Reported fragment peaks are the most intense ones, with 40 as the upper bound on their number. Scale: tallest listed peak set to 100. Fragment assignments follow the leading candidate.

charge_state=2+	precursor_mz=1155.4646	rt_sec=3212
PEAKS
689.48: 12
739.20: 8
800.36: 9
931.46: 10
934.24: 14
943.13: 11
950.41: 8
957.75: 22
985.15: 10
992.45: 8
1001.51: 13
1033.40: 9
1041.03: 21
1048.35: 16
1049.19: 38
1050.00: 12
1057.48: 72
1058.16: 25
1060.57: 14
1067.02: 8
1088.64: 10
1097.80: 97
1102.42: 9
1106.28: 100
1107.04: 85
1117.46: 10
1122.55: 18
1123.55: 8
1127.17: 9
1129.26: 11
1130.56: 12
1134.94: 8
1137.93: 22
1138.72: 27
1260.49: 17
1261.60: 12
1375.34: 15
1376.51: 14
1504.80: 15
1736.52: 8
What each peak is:
- y6, 689.48
- y7-H2O or y14-H2O(2+), 800.36
- y8, 931.46
- y16(2+), 957.75
- b18-H3PO4(2+) or b8-NH3, 1033.40
- y17(2+), 1041.03
- y18-H3PO4(2+), 1049.19
- y9, 1060.57
- precursor-H3PO4(2+), 1106.28
- y10-NH3, 1130.56
- y11, 1260.49
- y11+i, 1261.60
- y13, 1504.80
- b14, 1736.52
Candidate sequences:
- NDS(ph)S(ph)ELEDLSELEDLKDAK - 98%
PTMs: phosphorylation on S3 and phosphorylation on S4 | Formula: C88H146N22O46P2 | Precursor mass error: -3.9 ppm | Share of listed intensity explained: 35% | Taxon: Mus musculus | Observed mass: 2308.915 Da

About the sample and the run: The sample was taken from Mus musculus. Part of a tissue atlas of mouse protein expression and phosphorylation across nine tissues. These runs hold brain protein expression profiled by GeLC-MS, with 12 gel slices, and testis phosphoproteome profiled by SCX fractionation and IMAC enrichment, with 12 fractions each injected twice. Enzymatic digestion was performed using trypsin. How were the spectra acquired? On LTQ Orbitrap, using CID. MS2 resolution: low (0.5 m/z tolerance).